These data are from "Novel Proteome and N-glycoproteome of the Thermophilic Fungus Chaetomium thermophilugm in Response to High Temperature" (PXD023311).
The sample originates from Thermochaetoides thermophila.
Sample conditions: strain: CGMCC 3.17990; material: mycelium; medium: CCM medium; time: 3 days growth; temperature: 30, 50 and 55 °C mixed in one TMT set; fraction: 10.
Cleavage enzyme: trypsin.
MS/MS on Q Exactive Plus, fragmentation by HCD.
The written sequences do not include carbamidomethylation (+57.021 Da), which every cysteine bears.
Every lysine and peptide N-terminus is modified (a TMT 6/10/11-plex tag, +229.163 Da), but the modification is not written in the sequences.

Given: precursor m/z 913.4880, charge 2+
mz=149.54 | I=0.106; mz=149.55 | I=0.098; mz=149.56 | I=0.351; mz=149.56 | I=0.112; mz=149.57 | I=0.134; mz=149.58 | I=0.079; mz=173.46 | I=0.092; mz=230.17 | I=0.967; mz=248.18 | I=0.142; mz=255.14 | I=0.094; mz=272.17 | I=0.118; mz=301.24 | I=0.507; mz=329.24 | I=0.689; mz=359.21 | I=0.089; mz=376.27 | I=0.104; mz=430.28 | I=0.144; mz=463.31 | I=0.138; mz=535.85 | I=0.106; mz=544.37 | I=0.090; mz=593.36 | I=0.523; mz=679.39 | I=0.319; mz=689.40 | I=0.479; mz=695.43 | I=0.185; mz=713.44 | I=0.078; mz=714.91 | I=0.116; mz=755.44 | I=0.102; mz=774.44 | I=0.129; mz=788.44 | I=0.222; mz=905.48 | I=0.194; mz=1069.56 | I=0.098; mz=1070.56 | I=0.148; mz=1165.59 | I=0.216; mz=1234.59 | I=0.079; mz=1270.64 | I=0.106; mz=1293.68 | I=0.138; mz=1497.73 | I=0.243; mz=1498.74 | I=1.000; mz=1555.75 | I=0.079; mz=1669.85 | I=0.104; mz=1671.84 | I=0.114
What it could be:
1. VPMAEGQEGEIAIPR | strong, 90%
Mods: only the fixed ones
Elemental formula: C76[13C]4H133N20[15N]O25S
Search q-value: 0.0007
Organism: Chaetomium thermophilum
Explained peaks: 230.17 (whole tag), 255.14 (y2-NH3), 272.17 (y2), 301.24 (a1), 329.24 (b1), 755.44 (y7), 1069.56 (y10), 1497.73 (y14)